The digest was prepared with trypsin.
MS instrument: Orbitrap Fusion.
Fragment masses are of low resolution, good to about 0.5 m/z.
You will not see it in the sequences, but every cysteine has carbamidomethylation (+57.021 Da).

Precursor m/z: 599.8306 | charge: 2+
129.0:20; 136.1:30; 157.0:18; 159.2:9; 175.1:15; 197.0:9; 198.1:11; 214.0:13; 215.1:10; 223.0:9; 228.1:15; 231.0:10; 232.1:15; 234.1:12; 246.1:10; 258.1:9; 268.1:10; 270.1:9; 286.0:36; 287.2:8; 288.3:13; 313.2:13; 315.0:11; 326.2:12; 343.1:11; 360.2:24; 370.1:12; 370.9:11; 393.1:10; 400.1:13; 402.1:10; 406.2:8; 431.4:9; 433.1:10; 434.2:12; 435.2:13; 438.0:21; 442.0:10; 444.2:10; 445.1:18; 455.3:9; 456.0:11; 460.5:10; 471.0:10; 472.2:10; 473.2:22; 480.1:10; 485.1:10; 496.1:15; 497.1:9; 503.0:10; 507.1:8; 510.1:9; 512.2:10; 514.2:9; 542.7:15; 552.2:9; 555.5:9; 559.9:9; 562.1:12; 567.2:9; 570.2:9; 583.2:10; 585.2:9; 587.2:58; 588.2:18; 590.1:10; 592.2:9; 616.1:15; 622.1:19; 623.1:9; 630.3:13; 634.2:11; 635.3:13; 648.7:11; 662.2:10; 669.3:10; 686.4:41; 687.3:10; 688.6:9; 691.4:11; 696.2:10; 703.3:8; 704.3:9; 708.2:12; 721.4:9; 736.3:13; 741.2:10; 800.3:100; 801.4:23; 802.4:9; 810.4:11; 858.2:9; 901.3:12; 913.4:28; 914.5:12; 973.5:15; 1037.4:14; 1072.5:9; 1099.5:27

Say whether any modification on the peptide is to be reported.
Nope.

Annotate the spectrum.
175.1 -> y1, 232.1 -> y2, 360.2 -> y3, 473.2 -> y4, 587.2 -> y5, 686.4 -> y6, 800.3 -> y7, 913.4 -> y8, 1099.5 -> y10, 157.0 -> b2, 286.0 -> b3, 214.0 -> y2-18, 343.1 -> y3-17, 570.2 -> y5-17, 669.3 -> y6-17, 268.1 -> b3-18, 496.1 -> b5-17, 129.0 -> a2, 258.1 -> a3, 588.2 -> y5 13C, 687.3 -> y6 13C, 801.4 -> y7 13C, 914.5 -> y8 13C

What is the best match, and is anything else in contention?
VGEINVNIQGR 99%

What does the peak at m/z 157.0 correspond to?
The peak at m/z 157.0 is the ion b2, which here means the first 2 residues (VG), charge 1+.

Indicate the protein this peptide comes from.
Filamentous haemagglutinin family outer membrane protein (Tery_3487, Q10YU7), residues 1155 to 1165; it is shared, with other genes numbering 2.

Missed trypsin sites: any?
The peptide contains none.